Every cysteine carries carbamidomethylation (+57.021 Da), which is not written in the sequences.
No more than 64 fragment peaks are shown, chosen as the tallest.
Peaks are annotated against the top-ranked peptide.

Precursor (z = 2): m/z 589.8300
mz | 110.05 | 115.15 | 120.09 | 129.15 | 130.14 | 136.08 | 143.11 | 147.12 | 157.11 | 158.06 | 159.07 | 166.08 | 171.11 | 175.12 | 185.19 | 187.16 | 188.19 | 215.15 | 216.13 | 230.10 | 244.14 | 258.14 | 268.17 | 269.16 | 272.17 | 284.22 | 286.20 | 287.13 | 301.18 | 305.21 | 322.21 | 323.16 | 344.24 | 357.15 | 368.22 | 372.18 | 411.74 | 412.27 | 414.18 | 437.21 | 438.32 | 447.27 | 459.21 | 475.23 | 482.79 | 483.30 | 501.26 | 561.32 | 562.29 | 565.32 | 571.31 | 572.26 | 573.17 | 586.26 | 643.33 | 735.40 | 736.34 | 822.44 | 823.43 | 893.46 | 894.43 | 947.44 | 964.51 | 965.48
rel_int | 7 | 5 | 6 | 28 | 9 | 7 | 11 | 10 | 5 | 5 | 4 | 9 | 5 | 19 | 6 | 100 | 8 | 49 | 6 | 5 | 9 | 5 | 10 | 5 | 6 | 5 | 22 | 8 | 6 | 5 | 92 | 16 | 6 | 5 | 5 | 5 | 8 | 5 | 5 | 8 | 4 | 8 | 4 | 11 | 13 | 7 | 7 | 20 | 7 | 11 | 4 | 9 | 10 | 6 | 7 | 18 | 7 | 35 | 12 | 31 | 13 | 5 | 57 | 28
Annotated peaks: F immonium 120.09; y1-H2O 157.11; y1 175.12; a2 187.16; b2 215.15; a3 258.14; b3-H2O 268.17; b3 286.20; y2-NH3 305.21; y2 322.21; b4 357.15; y6++ 368.22; y7++ 411.74; y3 437.21; y8++ 447.27; y9++ 482.79; b6-H2O 483.30; b6 501.26; y4 565.32; y6 735.40; y6 isotope 736.34; y7 822.44; y7 isotope 823.43; y8 893.46; y8 isotope 894.43; y9-NH3 947.44; y9 964.51; y9 isotope 965.48
Best candidate: TLAASGIKDFR
Estimated probability: 99%
Modified residues: none | Molecular formula: C52H87N15O16 | Monoisotopic mass: 1177.6455 Da | Error: -0.1 ppm | Share of listed intensity explained: 68% | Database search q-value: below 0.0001 | Measured neutral mass: 1177.645 Da

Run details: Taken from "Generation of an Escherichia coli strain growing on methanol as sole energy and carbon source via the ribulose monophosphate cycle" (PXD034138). Sample species: Escherichia coli. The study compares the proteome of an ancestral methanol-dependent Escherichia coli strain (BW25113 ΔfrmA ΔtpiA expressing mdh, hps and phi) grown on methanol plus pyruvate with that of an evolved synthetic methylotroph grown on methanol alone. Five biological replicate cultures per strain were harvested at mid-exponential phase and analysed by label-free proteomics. Conditions of this sample: material: cells. Proteolysis: trypsin. Run on Orbitrap Fusion Lumos. Expect fragment mass errors of up to 0.5 m/z.